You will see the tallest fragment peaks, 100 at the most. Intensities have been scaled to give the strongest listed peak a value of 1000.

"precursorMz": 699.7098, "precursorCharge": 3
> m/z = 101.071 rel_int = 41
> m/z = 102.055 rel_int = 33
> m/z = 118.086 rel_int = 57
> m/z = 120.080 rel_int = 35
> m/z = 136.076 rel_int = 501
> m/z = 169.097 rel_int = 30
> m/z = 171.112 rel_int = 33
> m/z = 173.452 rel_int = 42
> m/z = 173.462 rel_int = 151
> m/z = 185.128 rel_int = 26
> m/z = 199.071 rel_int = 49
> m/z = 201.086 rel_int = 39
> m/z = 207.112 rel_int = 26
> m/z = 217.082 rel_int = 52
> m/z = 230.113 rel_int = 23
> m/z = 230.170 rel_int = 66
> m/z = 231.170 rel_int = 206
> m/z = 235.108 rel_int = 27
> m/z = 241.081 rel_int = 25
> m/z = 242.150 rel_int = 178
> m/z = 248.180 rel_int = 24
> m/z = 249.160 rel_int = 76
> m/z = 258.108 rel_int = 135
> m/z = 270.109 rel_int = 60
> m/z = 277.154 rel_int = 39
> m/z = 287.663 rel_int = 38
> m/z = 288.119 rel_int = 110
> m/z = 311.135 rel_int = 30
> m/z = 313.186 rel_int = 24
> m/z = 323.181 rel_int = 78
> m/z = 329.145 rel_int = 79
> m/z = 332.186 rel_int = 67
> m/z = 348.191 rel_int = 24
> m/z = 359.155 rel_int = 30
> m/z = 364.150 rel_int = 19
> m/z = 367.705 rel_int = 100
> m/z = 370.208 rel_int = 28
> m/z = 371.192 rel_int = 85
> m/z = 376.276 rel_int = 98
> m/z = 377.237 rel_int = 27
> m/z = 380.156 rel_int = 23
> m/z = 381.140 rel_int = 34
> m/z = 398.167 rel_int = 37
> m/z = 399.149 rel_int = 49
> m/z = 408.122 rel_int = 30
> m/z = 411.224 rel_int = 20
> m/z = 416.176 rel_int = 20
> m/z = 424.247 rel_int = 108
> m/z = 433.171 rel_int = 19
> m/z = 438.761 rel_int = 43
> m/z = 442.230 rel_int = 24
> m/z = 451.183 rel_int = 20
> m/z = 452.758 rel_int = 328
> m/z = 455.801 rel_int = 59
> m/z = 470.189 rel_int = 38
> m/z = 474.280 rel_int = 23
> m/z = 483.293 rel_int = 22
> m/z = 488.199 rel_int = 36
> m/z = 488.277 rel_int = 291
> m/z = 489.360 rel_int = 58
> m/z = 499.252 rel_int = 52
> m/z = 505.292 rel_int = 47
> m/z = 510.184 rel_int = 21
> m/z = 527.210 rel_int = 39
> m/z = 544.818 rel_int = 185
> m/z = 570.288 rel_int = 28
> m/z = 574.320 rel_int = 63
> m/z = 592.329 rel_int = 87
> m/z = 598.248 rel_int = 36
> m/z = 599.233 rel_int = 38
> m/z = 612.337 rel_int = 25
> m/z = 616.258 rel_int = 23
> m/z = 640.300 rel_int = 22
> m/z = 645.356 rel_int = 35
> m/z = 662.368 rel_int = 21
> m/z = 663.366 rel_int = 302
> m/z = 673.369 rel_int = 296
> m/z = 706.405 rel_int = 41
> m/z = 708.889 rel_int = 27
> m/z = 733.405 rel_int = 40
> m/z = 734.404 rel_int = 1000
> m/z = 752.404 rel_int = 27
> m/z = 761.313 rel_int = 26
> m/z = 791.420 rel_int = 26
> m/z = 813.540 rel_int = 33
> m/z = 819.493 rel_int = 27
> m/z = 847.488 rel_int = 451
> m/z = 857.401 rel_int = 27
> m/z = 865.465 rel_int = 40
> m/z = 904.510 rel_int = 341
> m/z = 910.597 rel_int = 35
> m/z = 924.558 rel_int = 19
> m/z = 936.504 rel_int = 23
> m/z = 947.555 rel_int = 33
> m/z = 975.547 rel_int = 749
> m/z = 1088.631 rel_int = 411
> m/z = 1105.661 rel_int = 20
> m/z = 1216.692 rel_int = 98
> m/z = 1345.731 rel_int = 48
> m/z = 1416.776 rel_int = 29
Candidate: [+229.1629]-FQSAAIGALQEASEAYLV (prob. 99%)
Mods: a TMT 6/10/11-plex tag on the N-terminus | Matched intensity: 66% | Cleavages seen: 13 of 17 | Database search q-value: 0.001 | Cleavage: one end was not made by the enzyme
Labelled peaks: b5 = 734.404 | b8 = 975.547 | Imm-Y = 136.076 | b6 = 847.488 | b9 = 1088.631 | b7 = 904.510 | b4 = 663.366 | y2 = 231.170 | LQ internal = 242.150 | QE internal = 258.108 | EAS internal = 288.119 | b10 = 1216.692 | b3 = 592.329 | LQE internal = 371.192 | QEA internal = 329.145 | YL-CO internal = 249.160 | intact tag = 230.170 | b3-H2O = 574.320 | EAS-H2O internal = 270.109 | y1 = 118.086 | SE internal = 217.082 | SE-H2O internal = 199.071 | b11 = 1345.731 | Imm-Q = 101.071 | a5 = 706.405 | EA internal = 201.086 | YL internal = 277.154 | Imm-F = 120.080 | b4-H2O = 645.356 | Imm-E = 102.055 | a8 = 947.555 | IG internal = 171.112 | ASEA internal = 359.155 | QEA-H2O internal = 311.135 | b12 = 1416.776 | GALQ internal = 370.208 | b1 = 377.237 | a6 = 819.493 | AY internal = 235.108 | AY-CO internal = 207.112 | AI internal = 185.128 | AYL internal = 348.191 | ALQE internal = 442.230 | ALQ internal = 313.186 | SAA internal = 230.113 | QEAS internal = 416.176 | SEAY internal = 451.183 | EAY internal = 364.150

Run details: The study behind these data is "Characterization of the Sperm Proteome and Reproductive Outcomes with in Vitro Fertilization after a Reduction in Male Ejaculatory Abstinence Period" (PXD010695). Sample origin: Homo sapiens. Sample details: material: sperm from semen; clinical group: normal. The enzyme used for digestion was trypsin. How were the spectra acquired? On Orbitrap Fusion, using HCD.